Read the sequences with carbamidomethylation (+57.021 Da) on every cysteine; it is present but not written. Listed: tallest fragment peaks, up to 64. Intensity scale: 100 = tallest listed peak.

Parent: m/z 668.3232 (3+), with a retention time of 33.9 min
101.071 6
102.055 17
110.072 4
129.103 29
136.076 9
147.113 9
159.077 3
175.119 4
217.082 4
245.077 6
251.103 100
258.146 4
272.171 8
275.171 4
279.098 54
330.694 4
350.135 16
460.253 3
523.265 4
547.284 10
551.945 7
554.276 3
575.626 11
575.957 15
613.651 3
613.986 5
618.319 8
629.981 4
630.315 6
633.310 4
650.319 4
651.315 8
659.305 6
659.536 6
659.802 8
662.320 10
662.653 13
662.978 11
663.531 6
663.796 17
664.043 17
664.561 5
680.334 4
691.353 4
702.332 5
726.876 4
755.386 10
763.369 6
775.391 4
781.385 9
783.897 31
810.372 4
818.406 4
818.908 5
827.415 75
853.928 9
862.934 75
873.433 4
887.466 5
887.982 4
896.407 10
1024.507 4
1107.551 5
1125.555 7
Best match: DYASGGAQKTKDYASGGAQK (99%)
PTMs: none
Theoretical neutral mass: 2001.9392 Da
Precursor mass error: +4.3 ppm
Bond coverage: 16 of 19
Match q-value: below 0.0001
Stretches of unproven order: Q8-K9, G16-A18
Ion assignments: immonium Q 101.071; y1-H2O+ 129.103; immonium Y 136.076; y1+ 147.113; internal-AS 159.077; a2+ 251.103; y2-NH3+ 258.146; y2+ 275.171; b2+ 279.098; b3+ 350.135; y5+ 460.253; y6+ 547.284; y17+++ 551.945; b11++ 554.276; y18+++ 575.626; y18+++ 13C 575.957; y7+ 618.319; y19+++ 629.981; y19+++ 13C 630.315; parent-H2O+++ 662.320; parent-H2O+++ 13C 662.653; y13++ 691.353; y14++ 726.876; y15++ 755.386; y8-H2O+ 763.369; y16-NH3++ 775.391; y8+ 781.385; y16++ 783.897; y17-H2O++ 818.406; y17-NH3++ 818.908; y17++ 827.415; y18-H2O++ 853.928; y18++ 862.934; y9+ 896.407; y10+ 1024.507; b11+ 1107.551; y11+ 1125.555

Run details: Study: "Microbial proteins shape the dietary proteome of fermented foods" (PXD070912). Sample details: material: tempeh; extract: SDS lysate, S-Trap tryptic peptides. The proteins underwent trypsin digestion. Tandem mass spectra were obtained on Orbitrap Exploris 480 by means of HCD fragmentation.